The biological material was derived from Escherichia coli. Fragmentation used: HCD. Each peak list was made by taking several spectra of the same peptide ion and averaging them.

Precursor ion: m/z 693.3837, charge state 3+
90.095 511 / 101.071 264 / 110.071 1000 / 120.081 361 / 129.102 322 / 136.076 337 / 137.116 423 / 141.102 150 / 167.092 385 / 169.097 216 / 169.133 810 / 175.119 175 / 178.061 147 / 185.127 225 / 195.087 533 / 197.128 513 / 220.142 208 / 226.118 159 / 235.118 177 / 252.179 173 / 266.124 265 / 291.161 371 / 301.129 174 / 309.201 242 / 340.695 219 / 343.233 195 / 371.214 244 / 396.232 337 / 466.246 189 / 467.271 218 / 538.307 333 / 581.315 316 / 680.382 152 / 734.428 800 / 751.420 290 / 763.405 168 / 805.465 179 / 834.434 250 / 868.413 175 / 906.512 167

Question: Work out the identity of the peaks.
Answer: imm. H at 110.071 | imm. Y at 136.076 | y1-H2O at 137.116 | internal AP-CO at 141.102 | a2 at 167.092 | internal AP at 169.097 | internal PV-CO at 169.133 | b2 at 195.087 | internal PV at 197.128 | y2 at 252.179 | b3 at 266.124 | y3 at 309.201 | y4 at 396.232 | b9 2+ at 466.246 | y5 at 467.271 | y6 at 538.307 | y8 at 734.428 | y9 at 805.465 | b8 at 834.434 | y10 at 906.512

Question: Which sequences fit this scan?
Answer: GHAK[Label:13C(6)15N(2)]PYTAPVAATAPVAASGPK[Label:13C(6)15N(2)] (very strong, 99%)

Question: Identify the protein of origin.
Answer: PTS system fructose-specific EIIB'BC component (fruA, P20966), residues 83 to 104.